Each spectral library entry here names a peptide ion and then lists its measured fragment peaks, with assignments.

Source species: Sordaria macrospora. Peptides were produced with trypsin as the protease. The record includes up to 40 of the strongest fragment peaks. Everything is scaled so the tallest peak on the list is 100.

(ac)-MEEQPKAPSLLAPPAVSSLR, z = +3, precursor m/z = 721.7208
169.097   3 [internal AP]
174.059   2 [b1]
175.118   2 [y1]
226.155   3 [internal PK]
241.081   2 [internal EE-18]
258.107   1 [internal EQ]
259.092   2 [internal EE]
303.100   3 [b2]
387.150   2 [internal EEQ]
414.244   3
432.144   3 [b3]
462.268   2 [y4]
481.277   1 [internal PKAPS]
482.293   1 [internal PSLLA]
561.335   4 [y5]
576.347   2
594.360   12 [internal PKAPSL]
632.371   5 [y6]
707.443   6
729.425   33 [y7]
778.482   14
808.459   1 [y8-18]
809.453   2 [y8-17]
810.443   1
826.477   100 [y8]
838.362   1
856.389   7 [b7]
897.514   12 [y9]
1010.586   3
1022.460   11 [b9-18]
1040.473   9 [b9]
1153.554   15 [b10]
P(correct): 99%

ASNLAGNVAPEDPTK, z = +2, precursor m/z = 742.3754
136.076   52
200.139   12 [internal NL-28]
228.134   9 [internal NL]
235.144   71
251.150   18
255.109   10 [b3-18]
263.140   20
273.119   47 [b3]
315.166   10 [internal SNL]
320.161   10
341.183   10
342.130   10 [internal PED]
345.213   61 [y3]
358.210   25 [a4]
386.204   24 [b4]
412.219   13
457.242   11 [b5]
460.240   20 [y4]
577.308   9
595.242   16
611.276   11 [b7-17]
686.336   100 [y6]
757.372   74 [y7]
764.366   11
856.440   21 [y8]
878.384   13
887.343   14
938.375   10
970.479   11 [y9]
1002.368   13
1005.523   12
1008.432   16
1027.506   67 [y10]
1079.480   10
1098.544   23 [y11]
1099.547   73
1150.493   10
1158.460   31
1212.618   9
1222.451   37
P(correct): 99%

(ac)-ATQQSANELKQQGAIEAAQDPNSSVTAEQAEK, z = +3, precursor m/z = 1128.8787
257.125   3 [internal QQ]
325.151   5 [b3-18]
347.193   5 [y3]
358.173   4 [internal TQQ]
386.166   3 [internal AAQD]
471.220   6 [b4]
475.251   7 [y4]
513.276   5
540.240   4 [b5-18]
558.252   5 [b5]
604.293   9 [y5]
611.279   8 [b6-18]
626.366   3
675.330   9 [y6]
776.376   21 [y7]
872.378   24 [b8]
875.447   7 [y8]
962.480   8 [y9]
985.458   10 [b9]
1049.510   10 [y10]
1140.572   3
1163.557   5 [y11]
1241.610   11 [b11]
1243.585   4 [y12-17]
1260.607   100 [y12]
1369.670   17 [b12]
1375.637   35 [y13]
1409.671   5 [b13-17]
1426.692   44 [b13]
1480.703   8 [b14-17]
1486.668   7 [y14-17]
1497.734   17 [b14]
1503.694   13 [y14]
1574.729   14 [y15]
1610.832   5
1645.768   9 [y16]
1739.849   6 [b16]
1774.822   3 [y17]
1775.801   3
2125.020   8 [b20]
P(correct): 99%

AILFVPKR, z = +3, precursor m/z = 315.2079
72.081   8 [immonium V]
86.097   100 [immonium L/I]
120.081   20 [immonium F]
157.134   69 [a2]
175.119   18 [y1]
185.128   7 [b2]
199.180   9 [internal IL-28]
219.149   8 [internal FV-28]
226.154   3 [internal PK]
227.175   4 [internal IL]
233.165   43 [internal LF-28]
247.144   1 [internal FV]
250.170   3 [y4(2+)]
261.160   35 [internal LF]
284.172   1
286.187   1 [y2-17]
301.838   2
323.706   2 [y5(2+)]
380.246   4 [y6(2+)]
383.240   5 [y3-17]
400.266   66 [y3]
482.311   1 [y4-17]
499.334   43 [y4]
646.404   35 [y5]
759.482   3 [y6]
P(correct): 99%

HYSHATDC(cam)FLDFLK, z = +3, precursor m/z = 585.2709
129.102   52 [y1-18]
130.086   64 [y1-17]
147.113   79 [y1]
233.164   44 [internal FL-28]
249.116   72
260.197   33 [y2]
261.160   22 [internal FL]
263.114   100 [b4(2+)]
273.134   29 [a2]
288.202   22
298.632   23 [b5(2+)]
301.128   38 [b2]
340.146   24 [b6-18(2+)]
349.158   19 [b6(2+)]
376.186   31 [internal FLD]
406.668   34 [b7(2+)]
407.266   40 [y3]
416.154   17
436.749   19
472.685   27
522.292   41 [y4]
525.220   46 [b4]
527.770   18
536.214   27 [internal DC(cam)FL]
546.220   23
560.219   36 [b9(2+)]
635.375   41 [y5]
651.299   22
665.261   25 [b11-18(2+)]
674.274   72 [b11(2+)]
782.441   45 [y6]
812.335   26 [b7]
881.346   21
909.481   31
942.482   48 [y7]
972.359   90 [b8]
1057.504   52 [y8]
1158.557   54 [y9]
1347.546   22 [b11]
1348.538   23 [b11 iso1]
P(correct): 99%

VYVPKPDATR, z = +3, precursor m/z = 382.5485
84.044   1
84.081   7 [immonium K-17]
86.097   18
102.055   1
110.071   3
120.080   3
129.102   51
136.076   58 [immonium Y]
147.113   1
157.133   1
169.133   4 [internal VP-28]
175.119   5 [y1]
185.164   1
197.129   4 [internal VP]
226.155   34 [internal PK]
235.144   58 [a2]
258.157   1 [y2-18]
263.139   15 [b2]
280.144   3 [y5(2+)]
325.221   1 [internal VPK]
344.192   7 [y6(2+)]
347.204   15 [y3]
357.224   4
421.223   1
442.253   6 [y8(2+)]
462.231   2 [y4]
522.786   1
559.281   100 [y5]
687.378   9 [y6]
784.429   58 [y7]
1093.546   1
P(correct): 99%